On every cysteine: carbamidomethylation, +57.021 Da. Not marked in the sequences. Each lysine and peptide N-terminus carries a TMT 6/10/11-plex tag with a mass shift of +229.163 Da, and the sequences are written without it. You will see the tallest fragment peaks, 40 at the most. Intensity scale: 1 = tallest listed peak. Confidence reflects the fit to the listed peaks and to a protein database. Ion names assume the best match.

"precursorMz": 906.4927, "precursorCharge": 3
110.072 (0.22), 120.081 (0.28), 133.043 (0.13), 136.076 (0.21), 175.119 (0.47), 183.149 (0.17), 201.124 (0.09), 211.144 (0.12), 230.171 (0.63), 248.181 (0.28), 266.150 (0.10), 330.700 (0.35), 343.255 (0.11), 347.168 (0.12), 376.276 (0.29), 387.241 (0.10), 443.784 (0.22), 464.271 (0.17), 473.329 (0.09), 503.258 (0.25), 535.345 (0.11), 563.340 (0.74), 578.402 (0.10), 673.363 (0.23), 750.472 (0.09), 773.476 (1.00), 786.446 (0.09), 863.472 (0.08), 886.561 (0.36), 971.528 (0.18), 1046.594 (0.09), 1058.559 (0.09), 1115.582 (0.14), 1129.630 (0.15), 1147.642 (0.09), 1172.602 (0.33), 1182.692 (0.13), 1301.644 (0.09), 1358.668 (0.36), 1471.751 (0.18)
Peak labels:
175.119  y1
347.168  y3
503.258  y5
673.363  y7
786.446  y8
971.528  y11
1058.559  y12
1115.582  y13
1172.602  y14
1301.644  y15
1358.668  y16
1471.751  y17
464.271  b2
563.340  b3
773.476  b5
886.561  b6
1046.594  b7
1147.642  b8
1129.630  b8-H2O
535.345  a3
183.149  internal PI-CO
201.124  internal TV
211.144  internal PI
120.081  Imm-F
133.043  Imm-C(cam)
230.171  whole tag
Possible identities:
1. FSVPILCTVIGEGGSGGALGIGVGDR: very high, 99%
PTMs: only the fixed ones
Share of listed intensity explained: 74%
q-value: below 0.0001
Residues the ladder does not order: F1-S2, P4-I5, G16-A18, G20-I21, G22-V23, G24-D25

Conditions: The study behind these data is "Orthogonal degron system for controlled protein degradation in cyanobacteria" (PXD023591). The sample derives from Synechococcus elongatus PCC 7942 = FACHB-805. Recorded for this sample: strain: PCC 7942; method: TMT labelling, nanoLC-MS/MS Q Exactive HF-X, HCD DDA; mixed conditions: uninduced, 2 h induced, 4 h induced degron system (3 replicates each). Digestion enzyme: trypsin.